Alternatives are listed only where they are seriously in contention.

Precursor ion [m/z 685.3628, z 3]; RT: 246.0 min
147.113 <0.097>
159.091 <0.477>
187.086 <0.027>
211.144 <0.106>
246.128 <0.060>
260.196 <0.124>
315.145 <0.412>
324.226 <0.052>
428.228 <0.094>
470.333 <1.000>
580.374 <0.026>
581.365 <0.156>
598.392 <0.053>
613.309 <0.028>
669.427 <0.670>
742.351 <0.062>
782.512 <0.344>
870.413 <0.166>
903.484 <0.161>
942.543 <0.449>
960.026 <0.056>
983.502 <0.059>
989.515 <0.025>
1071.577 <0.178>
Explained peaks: 470.33 [y4], 669.43 [y6], 159.09 [imm W], 942.54 [y8], 315.15 [b3], 782.51 [y7], 1071.58 [y9], 870.41 [b8], 581.37 [y5-NH3], 260.20 [y2], 211.14 [internal-PL], 147.11 [y1], 428.23 [b4], 742.35 [b7], 983.50 [b9], 598.39 [y5], 324.23 [internal-PLL], 613.31 [b6]
Putative peptide: AGWINAEQLEC[Carbamidomethyl]LAQPLLK (0.99)
Mods: carbamidomethylation on C11 | Elemental formula: C92H148N24O27S | Matched intensity: 93% | Backbone bonds with an ion: 13 of 17 | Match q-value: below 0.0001 | Taxon: Pseudomonas putida | Observed mass: 2053.067 Da | Stretches of unproven order: A1-W3, N5-A6, P15-L16

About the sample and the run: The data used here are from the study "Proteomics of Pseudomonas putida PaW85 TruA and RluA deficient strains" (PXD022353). In terms of species, the sample is from Pseudomonas putida KT2440. Conditions of this sample: strain: PaW85 (KT2440 isogenic); material: whole cells; genotype: wild type; medium: M9 glucose + casamino acids; time: mid-log phase. Proteins were proteolysed with trypsin. Spectra from LTQ Orbitrap XL.